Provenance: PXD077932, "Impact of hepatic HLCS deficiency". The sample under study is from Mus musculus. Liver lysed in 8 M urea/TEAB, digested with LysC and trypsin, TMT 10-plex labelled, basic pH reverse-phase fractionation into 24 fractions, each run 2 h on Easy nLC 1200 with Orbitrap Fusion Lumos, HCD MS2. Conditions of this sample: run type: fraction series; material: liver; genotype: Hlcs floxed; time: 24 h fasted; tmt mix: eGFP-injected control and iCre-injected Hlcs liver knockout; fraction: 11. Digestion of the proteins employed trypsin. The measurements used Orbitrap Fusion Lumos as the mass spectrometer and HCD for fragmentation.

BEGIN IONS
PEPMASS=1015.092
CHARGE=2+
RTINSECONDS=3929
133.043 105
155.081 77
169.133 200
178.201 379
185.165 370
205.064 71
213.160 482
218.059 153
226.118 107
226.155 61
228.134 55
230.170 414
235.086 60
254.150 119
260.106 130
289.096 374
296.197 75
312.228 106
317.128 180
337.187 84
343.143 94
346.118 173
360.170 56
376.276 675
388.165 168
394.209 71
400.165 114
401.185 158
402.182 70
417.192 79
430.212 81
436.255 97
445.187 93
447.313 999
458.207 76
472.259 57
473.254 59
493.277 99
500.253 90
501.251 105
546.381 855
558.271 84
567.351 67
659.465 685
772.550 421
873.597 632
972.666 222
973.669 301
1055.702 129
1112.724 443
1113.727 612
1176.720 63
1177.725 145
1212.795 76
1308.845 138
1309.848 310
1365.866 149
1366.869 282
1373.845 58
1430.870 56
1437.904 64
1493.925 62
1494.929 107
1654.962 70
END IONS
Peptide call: VLVC[+57.0215]GAGPVGM[+15.9949]VTLLVAK[+229.1629]
Reliability: near certain
Mods: carbamidomethylation on C4, oxidation on M11 and a TMT 6/10/11-plex tag on K18
Elemental formula: C88[13C]4H162N21[15N]O24S2
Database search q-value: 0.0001
Protein's organism: Mus musculus
Annotation: y1+ (376.276), y2+ (447.313), y3+ (546.381), y4+ (659.465), y5+ (772.550), y6+ (873.597), y7+ (972.666), y9+ (1176.720), b2+ (213.160), b3+ (312.228), b4+ (472.259), y8-CH4SO+ (1055.702), y9-CH4SO+ (1112.724), y11-CH4SO+ (1308.845), y12-CH4SO+ (1365.866), y14-CH4SO+ (1493.925), a2+ (185.165), internal GP (155.081), internal GM[+15.9949] (205.064), internal C[+57.0215]G (218.059), internal AGP (226.118), internal GPV (254.150), internal VC[+57.0215] (260.106), internal C[+57.0215]GA (289.096), internal VC[+57.0215]G (317.128), internal C[+57.0215]GAG (346.118), internal VC[+57.0215]GA (388.165), internal PVGM[+15.9949] (401.185), internal LVC[+57.0215]G (430.212), internal PVGM[+15.9949]V (500.253), imm C(cam) (133.043), intact tag (230.170), y9-CH4SO+ M+1 (1113.727), y14-CH4SO+ M+1 (1494.929)